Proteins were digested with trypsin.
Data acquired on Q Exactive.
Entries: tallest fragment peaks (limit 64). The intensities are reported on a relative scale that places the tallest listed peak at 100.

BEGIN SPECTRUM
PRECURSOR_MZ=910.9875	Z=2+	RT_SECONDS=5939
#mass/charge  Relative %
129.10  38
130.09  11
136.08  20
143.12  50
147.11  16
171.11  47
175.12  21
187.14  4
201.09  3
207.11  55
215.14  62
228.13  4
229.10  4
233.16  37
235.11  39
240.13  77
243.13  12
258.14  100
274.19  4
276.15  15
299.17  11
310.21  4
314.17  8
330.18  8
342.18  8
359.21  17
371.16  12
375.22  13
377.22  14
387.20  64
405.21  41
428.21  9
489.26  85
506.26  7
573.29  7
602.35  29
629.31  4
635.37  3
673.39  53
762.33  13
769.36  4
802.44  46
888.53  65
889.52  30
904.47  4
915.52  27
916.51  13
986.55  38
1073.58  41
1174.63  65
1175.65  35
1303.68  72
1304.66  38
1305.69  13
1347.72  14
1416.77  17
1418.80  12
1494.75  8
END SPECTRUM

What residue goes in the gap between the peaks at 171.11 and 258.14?
The gap equals 87.03 and corresponds to serine (S), which has a residue mass of 87.03.

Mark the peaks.
m/z 147.11: y_1
m/z 276.15: y_2
m/z 375.22: y_3
m/z 489.26: y_4
m/z 602.35: y_5
m/z 673.39: y_6
m/z 802.44: y_7
m/z 915.52: y_8
m/z 986.55: y_9
m/z 1073.58: y_10
m/z 1174.63: y_11
m/z 1303.68: y_12
m/z 1416.77: y_13
m/z 171.11: b_2
m/z 258.14: b_3
m/z 405.21: b_4
m/z 129.10: y_1-H2O
m/z 130.09: y_1-NH3
m/z 240.13: b_3-H2O
m/z 387.20: b_4-H2O
m/z 143.12: a_2
m/z 201.09: int EA
m/z 207.11: int SF-CO
m/z 215.14: int IE-CO
m/z 228.13: int LN
m/z 235.11: int SF
m/z 243.13: int IE
m/z 299.17: int ALN
m/z 314.17: int ALE
m/z 428.21: int EALN

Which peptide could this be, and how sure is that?
GLSFIETSALEALNVEK - 99%

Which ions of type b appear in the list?
b2, b3 and b4.

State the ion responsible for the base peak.
m/z: 258.14 | Ion: b_3 | Description: the first 3 residues (GLS), charge 1+

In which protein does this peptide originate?
Ras-related protein RABA2a (RABA2A, O04486), residues 148 to 164; the same sequence is also encoded elsewhere (other genes: 1).